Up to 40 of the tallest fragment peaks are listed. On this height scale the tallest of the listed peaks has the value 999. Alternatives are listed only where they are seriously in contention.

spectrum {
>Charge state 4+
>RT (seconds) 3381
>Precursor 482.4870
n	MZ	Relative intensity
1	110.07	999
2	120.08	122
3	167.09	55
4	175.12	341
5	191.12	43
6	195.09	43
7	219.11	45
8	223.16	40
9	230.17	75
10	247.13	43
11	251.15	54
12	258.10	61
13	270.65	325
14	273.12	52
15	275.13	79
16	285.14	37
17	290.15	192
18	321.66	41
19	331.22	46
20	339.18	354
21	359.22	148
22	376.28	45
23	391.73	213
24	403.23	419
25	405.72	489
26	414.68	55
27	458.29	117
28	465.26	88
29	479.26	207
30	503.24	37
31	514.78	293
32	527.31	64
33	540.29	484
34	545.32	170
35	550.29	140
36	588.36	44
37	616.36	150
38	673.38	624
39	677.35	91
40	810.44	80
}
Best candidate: [TMT6plex]-EVSAGHFAAC[Trioxidation]HHLDR - 90%
Modifications: a TMT 6/10/11-plex tag on the N-terminus and trioxidation on C10
Theoretical neutral mass: 1925.9005 Da
Error: +9.5 ppm
Bond coverage: 14 of 14
Source protein: Oligopeptide/dipeptide ABC transporter, ATPase subunit (Dhaf_3017, B8FZX9)
Location: 310-324
Species: Desulfitobacterium hafniense
Measured neutral mass: 1925.919 Da
Stretches of unproven order: none
Labelled peaks: 175.12 y1, 290.15 y2, 403.23 y3, 540.29 y4, 270.65 y4^2+, 677.35 y5, 339.18 y5^2+, 414.68 y6^2+, 359.22 b1, 458.29 b2, 545.32 b3, 616.36 b4, 673.38 b5, 810.44 b6, 405.72 b6^2+, 479.26 b7^2+, 514.78 b8^2+, 550.29 b9^2+, 273.12 y2-17, 527.31 b3-18, 331.22 a1, 588.36 a4, 167.09 internal GH-28, 191.12 internal FA-28, 195.09 internal GH, 219.11 internal FA, 223.16 internal HL-28, 247.13 internal HH-28, 251.15 internal HL, 275.13 internal HH, 285.14 internal HF, 503.24 internal HHLD, 110.07 imm. H, 120.08 imm. F, 230.17 tag ion

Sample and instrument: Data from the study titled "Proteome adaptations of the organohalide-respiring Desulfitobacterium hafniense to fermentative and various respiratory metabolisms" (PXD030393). The sample comes from Desulfitobacterium hafniense DCB-2. Sample conditions: strain: DCB-2; material: cells; extract: OFF-Gel peptide fraction; fraction: 08. Cleavage enzyme: trypsin. Instrument: Orbitrap Fusion Lumos, HCD.